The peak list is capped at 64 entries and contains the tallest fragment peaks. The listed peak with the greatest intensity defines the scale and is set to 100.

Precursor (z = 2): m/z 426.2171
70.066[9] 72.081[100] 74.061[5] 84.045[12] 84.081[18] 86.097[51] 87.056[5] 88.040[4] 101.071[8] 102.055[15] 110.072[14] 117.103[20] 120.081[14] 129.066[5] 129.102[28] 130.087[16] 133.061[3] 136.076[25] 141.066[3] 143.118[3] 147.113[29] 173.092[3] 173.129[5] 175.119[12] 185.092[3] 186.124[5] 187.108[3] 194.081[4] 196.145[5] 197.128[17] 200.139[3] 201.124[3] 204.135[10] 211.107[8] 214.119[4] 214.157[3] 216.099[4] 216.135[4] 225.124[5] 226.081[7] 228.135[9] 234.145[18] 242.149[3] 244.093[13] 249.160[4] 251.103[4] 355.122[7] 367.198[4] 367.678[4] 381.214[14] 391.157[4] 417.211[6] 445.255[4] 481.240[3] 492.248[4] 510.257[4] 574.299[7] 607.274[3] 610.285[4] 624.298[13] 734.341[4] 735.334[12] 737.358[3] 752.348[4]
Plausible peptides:
  VQNEFSK [99%]
Share of listed intensity explained: 58%; Backbone bonds with an ion: 6 of 6; Stretches of unproven order: none
What each peak is: 72.08 [imm V] | 84.05 [imm E-H2O] | 84.08 [imm K-NH3] | 87.06 [imm N] | 101.07 [imm Q] | 102.06 [imm E] | 120.08 [imm F] | 129.10 [y_1-H2O] | 130.09 [y_1-NH3] | 147.11 [y_1] | 200.14 [a_2] | 211.11 [b_2-NH3] | 216.10 [internal-NE-CO] | 216.14 [y_2-H2O] | 226.08 [internal-NE-H2O] | 228.14 [b_2] | 234.15 [y_2] | 244.09 [internal-NE] | 367.68 [y_6-H2O++] | 381.21 [y_3] | 417.21 [prec-H2O++] | 492.25 [y_4-H2O] | 510.26 [y_4] | 607.27 [y_5-NH3] | 624.30 [y_5] | 734.34 [y_6-H2O] | 735.33 [y_6-NH3] | 752.35 [y_6]

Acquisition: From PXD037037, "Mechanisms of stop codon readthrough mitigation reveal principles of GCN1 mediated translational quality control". Species in the dataset: Caenorhabditis elegans and Homo sapiens. The digesting enzyme was trypsin. The measurements used Q Exactive HF as the mass spectrometer and HCD for fragmentation.